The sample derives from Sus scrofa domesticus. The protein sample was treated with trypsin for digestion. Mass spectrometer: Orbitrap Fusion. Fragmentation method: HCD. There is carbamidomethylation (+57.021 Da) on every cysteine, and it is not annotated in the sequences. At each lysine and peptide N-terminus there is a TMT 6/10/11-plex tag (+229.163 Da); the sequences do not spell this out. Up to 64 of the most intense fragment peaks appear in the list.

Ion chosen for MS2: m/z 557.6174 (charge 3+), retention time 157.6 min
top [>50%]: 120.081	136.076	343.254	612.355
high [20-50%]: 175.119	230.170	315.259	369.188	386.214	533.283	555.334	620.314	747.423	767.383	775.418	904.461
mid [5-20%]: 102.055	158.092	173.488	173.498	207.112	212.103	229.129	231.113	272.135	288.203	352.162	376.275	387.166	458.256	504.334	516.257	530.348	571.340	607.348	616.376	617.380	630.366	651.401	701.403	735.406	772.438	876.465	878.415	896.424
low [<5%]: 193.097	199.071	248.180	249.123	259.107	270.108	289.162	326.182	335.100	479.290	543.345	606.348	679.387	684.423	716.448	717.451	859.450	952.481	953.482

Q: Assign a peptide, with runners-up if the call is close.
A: {"LPDGYEFSFPNR": "99%"}

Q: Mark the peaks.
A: imm. E 102.055; imm. F 120.081; imm. Y 136.076; y1-NH3 158.092; y1 175.119; int. PN 212.103; whole tag 230.170; int. PDG 270.108; y2-NH3 272.135; y2 289.162; a1 315.259; b1 343.254; y3-NH3 369.188; y3 386.214; y4-NH3 516.257; y4 533.283; b3 555.334; b4 612.355; y5 620.314; a5 747.423; y6 767.383; b5 775.418; a6 876.465; y7-H2O 878.415; y7 896.424; b6 904.461

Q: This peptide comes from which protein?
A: Galectin-1 (LGALS1, Q49I35), residues 101 to 112; number of other genes with the same peptide: 5.

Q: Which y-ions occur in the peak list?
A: y1, y2, y3, y4, y5, y6 and y7.

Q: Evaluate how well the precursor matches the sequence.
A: Referenced to the computed m/z of 557.6174, the error is 0.0 ppm.